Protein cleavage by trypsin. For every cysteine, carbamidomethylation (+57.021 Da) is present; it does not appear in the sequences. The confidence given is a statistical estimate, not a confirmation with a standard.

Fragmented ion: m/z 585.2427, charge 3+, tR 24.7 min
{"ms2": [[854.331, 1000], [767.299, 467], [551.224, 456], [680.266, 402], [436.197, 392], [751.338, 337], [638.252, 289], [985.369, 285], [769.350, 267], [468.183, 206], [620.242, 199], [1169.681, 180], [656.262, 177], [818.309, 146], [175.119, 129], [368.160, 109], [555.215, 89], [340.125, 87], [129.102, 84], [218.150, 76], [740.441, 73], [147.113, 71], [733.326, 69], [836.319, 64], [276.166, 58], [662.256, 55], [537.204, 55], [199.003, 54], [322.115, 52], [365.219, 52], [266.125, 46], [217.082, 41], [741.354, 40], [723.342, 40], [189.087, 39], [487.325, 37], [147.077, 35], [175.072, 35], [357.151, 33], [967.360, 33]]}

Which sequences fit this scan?
SDHQSTLMSSEDCTR
How sure: almost certain

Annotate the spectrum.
{"y7": 854.331, "y6": 767.299, "y4": 551.224, "y5": 680.266, "y3": 436.197, "b7-H2O": 751.338, "b6-H2O": 638.252, "y8": 985.369, "b7": 769.350, "b4": 468.183, "b6": 656.262, "y1": 175.119, "b5": 555.215, "b3": 340.125, "y7-H2O": 836.319, "y2": 276.166, "y5-H2O": 662.256, "b5-H2O": 537.204, "b3-H2O": 322.115, "internal HQ": 266.125, "internal SE": 217.082, "a7": 741.354, "internal ST": 189.087, "a2": 175.072, "y8-H2O": 967.360}

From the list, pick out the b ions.
b3, b4, b5, b6 and b7.

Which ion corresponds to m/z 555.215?
Identity of m/z 555.215: b5 - the first 5 residues (SDHQS), charge 1+.